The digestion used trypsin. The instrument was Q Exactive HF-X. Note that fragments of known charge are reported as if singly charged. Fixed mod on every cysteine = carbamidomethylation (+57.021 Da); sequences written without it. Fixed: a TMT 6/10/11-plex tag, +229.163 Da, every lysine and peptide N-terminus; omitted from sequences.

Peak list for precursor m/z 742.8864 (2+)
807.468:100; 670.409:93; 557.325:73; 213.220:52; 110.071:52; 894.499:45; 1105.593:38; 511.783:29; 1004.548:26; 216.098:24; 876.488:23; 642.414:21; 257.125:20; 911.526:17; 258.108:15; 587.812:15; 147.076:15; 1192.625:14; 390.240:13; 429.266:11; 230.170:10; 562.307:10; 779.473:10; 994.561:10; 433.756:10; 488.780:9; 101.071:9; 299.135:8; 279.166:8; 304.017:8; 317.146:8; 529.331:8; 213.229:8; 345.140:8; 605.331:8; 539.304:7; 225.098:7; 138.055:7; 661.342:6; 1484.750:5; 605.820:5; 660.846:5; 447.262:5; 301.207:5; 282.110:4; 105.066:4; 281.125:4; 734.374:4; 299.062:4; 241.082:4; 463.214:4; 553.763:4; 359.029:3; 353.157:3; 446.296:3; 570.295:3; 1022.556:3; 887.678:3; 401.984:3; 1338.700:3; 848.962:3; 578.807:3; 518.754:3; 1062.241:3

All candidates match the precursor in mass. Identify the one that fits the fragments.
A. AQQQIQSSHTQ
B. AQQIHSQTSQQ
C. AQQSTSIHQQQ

It is B, AQQIHSQTSQQ. Count the b and y ions that match: 5 for A, 13 for B and 6 for C.

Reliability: confident, 99%
Annotated peaks: 147.08 -> y1, 463.21 -> y4, 301.21 -> b1, 429.27 -> b2, 557.33 -> b3, 670.41 -> b4, 807.47 -> b5, 894.50 -> b6, 1022.56 -> b7, 511.78 -> b7^2, 562.31 -> b8^2, 605.82 -> b9^2, 1338.70 -> b10, 257.13 -> y2-18, 258.11 -> y2-17, 345.14 -> y3-17, 876.49 -> b6-18, 1004.55 -> b7-18, 1105.59 -> b8-18, 1192.63 -> b9-18, 660.85 -> b10-18^2, 661.34 -> b10-17^2, 529.33 -> a3, 642.41 -> a4, 779.47 -> a5, 994.56 -> a7, 734.37 -> prec-17^2, 216.10 -> SQ internal, 225.10 -> HS internal, 299.14 -> SQT-18 internal, 317.15 -> SQT internal, 353.16 -> HSQ internal, 101.07 -> Imm-Q, 110.07 -> Imm-H, 230.17 -> cleaved tag